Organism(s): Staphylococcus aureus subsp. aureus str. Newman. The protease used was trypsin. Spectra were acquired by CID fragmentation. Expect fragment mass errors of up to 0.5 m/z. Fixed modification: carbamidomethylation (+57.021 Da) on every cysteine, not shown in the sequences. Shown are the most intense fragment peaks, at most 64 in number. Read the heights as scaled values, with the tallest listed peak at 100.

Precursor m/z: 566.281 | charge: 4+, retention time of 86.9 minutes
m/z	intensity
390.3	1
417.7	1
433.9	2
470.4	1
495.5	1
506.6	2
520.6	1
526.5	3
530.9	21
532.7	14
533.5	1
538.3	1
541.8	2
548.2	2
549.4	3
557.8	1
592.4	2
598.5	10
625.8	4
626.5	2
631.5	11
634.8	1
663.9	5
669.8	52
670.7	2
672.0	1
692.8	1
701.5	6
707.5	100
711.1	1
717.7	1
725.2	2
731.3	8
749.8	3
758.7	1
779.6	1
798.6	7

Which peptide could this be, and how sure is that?
AAIDVFEHEPATDSPLVAHDK (prob. 99%)

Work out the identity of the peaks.
433.9 [y8++] | 532.7 [y10-H2O++] | 541.8 [y10++] | 598.5 [y16+++] | 631.5 [y17+++] | 669.8 [y18+++] | 707.5 [y19+++] | 731.3 [y20+++]

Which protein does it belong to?
D-3-phosphoglycerate dehydrogenase (serA, A0A0H3KDB7), residues 255 to 275.

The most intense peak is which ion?
The ion observed at m/z 707.5 is y19+++. It represents the last 19 residues (IDVFEHEPATDSPLVAHDK), charge 3+.